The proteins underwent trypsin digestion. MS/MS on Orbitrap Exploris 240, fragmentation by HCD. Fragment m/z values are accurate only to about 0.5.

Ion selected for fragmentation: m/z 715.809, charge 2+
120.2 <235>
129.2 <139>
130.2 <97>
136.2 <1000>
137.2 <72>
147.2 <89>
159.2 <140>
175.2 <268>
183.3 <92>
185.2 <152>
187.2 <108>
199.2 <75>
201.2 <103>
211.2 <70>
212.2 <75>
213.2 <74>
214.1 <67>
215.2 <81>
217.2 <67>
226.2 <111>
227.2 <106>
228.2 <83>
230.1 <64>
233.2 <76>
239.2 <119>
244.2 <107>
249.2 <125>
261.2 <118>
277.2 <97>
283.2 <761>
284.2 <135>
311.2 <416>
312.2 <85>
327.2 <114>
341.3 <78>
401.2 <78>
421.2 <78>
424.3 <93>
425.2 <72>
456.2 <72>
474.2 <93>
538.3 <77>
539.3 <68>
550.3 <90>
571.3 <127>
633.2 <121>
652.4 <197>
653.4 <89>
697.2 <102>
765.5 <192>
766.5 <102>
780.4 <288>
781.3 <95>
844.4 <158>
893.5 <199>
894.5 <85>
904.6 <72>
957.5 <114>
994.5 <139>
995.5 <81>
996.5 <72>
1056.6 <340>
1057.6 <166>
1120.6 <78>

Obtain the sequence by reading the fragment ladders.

Precursor m/z 715.809, charge 2+, neutral mass 1429.603 Da.

The y-ion series, read from the C-terminus, with a start of 19.018 (water plus a proton):
y1 175.2: +156.2 = R
y3 421.2: +246.0 = a gap that fits D + M, or F + V, or M(+15.99) + V (order open)
y4 550.3: +129.1 = E
y5 697.2: +146.9 = tentatively F, or M(+15.99)
y6 844.4: +147.2 = F
y7 957.5: +113.1 = L/I
y8 1120.6: +163.1 = Y
Last y -> MH+ (whole peptide): 310.0 = a gap that fits F + Y, or M(+15.99) + Y (order open)

b ladder, starting at 1.007 for a proton, read from the N-terminus:
b2 311.2: +310.2 = a gap that fits F + Y, or M(+15.99) + Y (order open)
b3 474.2: +163.0 = Y

Combined: (310.2 Da)YLF(146.9 Da)E(246.0 Da)R. These steps give only the mass of each gap. Each L may be isoleucine.

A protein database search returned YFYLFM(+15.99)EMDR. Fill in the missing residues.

310.2: YF, 310.132 by calculation
146.9: M(+15.99), 147.035 by calculation
246.0: MD, 246.067 by calculation
The whole peptide comes to 1429.605 Da, against 1429.603 measured.

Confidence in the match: secure
Identified fragments: {"120.2": "immonium F", "175.2": "y1", "283.2": "a2", "311.2": "b2", "421.2": "y3", "456.2": "b3-18", "474.2": "b3", "550.3": "y4", "697.2": "y5", "844.4": "y6", "957.5": "y7", "1120.6": "y8"}